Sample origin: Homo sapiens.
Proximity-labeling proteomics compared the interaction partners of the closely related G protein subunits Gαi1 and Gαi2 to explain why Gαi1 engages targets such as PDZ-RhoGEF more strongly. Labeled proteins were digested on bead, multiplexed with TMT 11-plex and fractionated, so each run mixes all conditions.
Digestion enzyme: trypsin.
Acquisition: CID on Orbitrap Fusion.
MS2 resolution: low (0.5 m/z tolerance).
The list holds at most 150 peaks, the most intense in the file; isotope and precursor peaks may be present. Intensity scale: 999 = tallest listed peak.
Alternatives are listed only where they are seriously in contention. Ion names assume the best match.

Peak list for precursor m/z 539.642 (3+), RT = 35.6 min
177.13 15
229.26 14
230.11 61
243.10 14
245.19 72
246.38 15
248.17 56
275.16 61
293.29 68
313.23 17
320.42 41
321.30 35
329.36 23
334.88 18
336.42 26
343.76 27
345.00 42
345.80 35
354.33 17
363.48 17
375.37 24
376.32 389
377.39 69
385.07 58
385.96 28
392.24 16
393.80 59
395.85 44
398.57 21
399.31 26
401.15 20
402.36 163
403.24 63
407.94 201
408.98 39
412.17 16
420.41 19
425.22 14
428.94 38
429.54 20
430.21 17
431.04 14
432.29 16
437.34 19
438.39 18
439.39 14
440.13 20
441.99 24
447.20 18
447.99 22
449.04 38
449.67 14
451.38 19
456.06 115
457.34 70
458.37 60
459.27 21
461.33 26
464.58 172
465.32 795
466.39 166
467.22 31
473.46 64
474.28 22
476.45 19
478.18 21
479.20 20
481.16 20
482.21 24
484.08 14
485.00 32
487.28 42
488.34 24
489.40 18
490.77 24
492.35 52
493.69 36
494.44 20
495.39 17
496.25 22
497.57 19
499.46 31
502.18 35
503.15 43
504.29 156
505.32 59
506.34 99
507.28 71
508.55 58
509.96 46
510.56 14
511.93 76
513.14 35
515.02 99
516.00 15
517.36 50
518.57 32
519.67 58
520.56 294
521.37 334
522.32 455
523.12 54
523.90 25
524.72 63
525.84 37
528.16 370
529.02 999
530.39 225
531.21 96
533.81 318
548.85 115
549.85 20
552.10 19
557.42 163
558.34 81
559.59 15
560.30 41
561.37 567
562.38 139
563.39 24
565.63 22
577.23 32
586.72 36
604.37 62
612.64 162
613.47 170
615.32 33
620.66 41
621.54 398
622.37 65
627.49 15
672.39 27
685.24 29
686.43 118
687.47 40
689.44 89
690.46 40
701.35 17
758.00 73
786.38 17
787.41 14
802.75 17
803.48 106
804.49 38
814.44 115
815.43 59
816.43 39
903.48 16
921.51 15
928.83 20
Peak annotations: 376.32 y1 | 504.29 y2 | 561.37 y3 | 689.44 y4 | 803.48 y5 | 402.36 y5++ | 615.32 b4 | 686.43 b5 | 814.44 b6 | 407.94 b6++ | 464.58 b7++ | 529.02 b8++ | 557.42 b9++ | 621.54 b10++ | 530.39 a3 or y8++ | 533.81 prec-H2O+++ | 377.39 y1 M+1 | 505.32 y2 M+1 | 562.38 y3 M+1 | 687.47 b5 M+1 | 690.46 y4 M+1 | 804.49 y5 M+1 | 815.43 b6 M+1
Call: K(+229.16)AEGAQNQGQK(+229.16) 0.90
Mods: a TMT 6/10/11-plex tag on K1 and a TMT 6/10/11-plex tag on K11
Bonds covered: 7 of 10
Protein match: Ribosome-binding protein 1 (RRBP1, Q9P2E9)
Organism: Homo sapiens
Measured neutral mass: 1615.904 Da